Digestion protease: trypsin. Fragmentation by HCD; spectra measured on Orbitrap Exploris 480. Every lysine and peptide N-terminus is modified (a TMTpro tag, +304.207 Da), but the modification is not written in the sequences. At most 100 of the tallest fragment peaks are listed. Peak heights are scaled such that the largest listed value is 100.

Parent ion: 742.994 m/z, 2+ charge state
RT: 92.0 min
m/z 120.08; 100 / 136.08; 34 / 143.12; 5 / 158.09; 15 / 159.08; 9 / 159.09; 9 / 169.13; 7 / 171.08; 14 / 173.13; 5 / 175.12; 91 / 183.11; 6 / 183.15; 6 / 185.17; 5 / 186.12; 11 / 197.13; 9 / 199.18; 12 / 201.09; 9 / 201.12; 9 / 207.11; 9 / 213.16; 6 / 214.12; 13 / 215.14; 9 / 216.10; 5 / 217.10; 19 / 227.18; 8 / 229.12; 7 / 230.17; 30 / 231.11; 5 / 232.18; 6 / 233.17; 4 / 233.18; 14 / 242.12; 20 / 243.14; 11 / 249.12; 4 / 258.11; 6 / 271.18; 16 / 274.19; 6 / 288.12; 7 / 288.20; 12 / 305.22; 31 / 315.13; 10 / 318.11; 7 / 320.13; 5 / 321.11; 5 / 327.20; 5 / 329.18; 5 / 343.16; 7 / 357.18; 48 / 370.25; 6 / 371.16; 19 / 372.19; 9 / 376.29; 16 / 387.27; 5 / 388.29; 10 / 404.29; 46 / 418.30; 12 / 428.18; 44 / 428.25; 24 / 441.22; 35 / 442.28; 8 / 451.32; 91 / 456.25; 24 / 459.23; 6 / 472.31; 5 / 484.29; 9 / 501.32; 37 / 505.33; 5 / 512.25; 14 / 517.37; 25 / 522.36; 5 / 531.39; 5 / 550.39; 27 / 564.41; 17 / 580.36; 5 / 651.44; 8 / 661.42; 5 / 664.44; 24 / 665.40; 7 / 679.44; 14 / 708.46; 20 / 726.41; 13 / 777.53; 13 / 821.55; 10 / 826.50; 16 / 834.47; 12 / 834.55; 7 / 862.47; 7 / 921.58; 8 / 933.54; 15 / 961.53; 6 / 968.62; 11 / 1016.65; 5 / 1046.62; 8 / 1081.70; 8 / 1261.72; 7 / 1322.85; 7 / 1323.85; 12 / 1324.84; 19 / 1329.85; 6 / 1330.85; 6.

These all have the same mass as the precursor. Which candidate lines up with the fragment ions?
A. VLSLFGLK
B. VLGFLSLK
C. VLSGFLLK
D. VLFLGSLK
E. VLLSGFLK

Candidate D: VLFLGSLK. Ion matches (b and y): 7 for A, 9 for B, 8 for C, 13 for D and 7 for E.

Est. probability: 99%
Assigned peaks: y1 451.32, y2 564.41, y3 651.44, y4 708.46, y5 821.55, y6 968.62, y7 1081.70, b1 404.29, b2 517.37, b3 664.44, b4 777.53, b5 834.55, b6 921.58, b7-H2O 1016.65, a1 376.29, Imm-F 120.08, tag ion 305.22